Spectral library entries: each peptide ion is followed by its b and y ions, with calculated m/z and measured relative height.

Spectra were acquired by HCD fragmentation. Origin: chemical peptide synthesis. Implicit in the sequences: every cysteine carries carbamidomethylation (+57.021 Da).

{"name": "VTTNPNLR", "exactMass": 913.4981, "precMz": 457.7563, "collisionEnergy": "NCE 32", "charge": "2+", "mzs": [175.119,201.123,250.153,288.203,302.171,307.174,357.698,402.246,408.222,416.214,499.299,613.342,714.389,815.437], "intensities": [75,251,83,31,3,26,7,35,6,6,1000,402,986,375], "annotation": ["y1","b2","y4++","y2","b3","y5++","y6++","y3","y7++","b4","y4","y5","y6","y7"]}

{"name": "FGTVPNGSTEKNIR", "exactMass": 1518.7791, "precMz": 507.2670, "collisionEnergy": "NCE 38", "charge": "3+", "mzs": [175.119,205.097,288.203,306.145,330.195,380.719,402.246,424.235,452.746,509.767,530.341,558.294,607.828,659.383,760.431,847.463,904.485,1018.528,1115.580], "intensities": [169,317,53,232,8,37,140,39,142,297,236,1000,44,146,234,134,508,427,384], "annotation": ["y1","b2","y2","b3","y5++","y6++","y3","y7++","y8++","y9++","y4","y10++","y11++","y5","y6","y7","y8","y9","y10"]}

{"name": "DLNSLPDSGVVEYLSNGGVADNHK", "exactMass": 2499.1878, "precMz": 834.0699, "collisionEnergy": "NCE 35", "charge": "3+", "mzs": [147.113,229.118,284.172,343.161,398.215,430.193,513.242,543.277,556.278,584.279,797.390,873.426,911.433,979.466,998.465,998.479,1111.549,1274.612,1403.655], "intensities": [794,1000,133,350,261,491,103,84,88,246,323,95,166,449,529,529,362,198,147], "annotation": ["y1","b2","y2","b3","y3","b4","y4","b5","y11++","y5","y8","y17++","y9","y19++","y10","b10","y11","y12","y13"]}

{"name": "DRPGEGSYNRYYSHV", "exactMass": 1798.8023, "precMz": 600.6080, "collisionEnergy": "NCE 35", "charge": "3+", "mzs": [118.086,255.145,272.135,278.130,306.640,342.177,350.156,426.210,431.688,469.728,505.241,555.252,566.760,594.775,612.274,623.286,648.292,668.304,687.807,699.306,716.318,729.823,764.844,773.339,841.869,862.369,938.448,976.412], "intensities": [95,353,265,5,16,110,21,26,8,12,28,100,273,12,57,42,182,31,8,109,382,275,490,1000,122,42,22,13], "annotation": ["y1","y2","b2","b5++","b6++","y3","b7++","b4","b8++","y7++","y4","b5","b10++","y9++","b6","y10++","b11++","y5","y11++","b7","y12++","b12++","y13++","b13++","b14++","b8","y7","b9"]}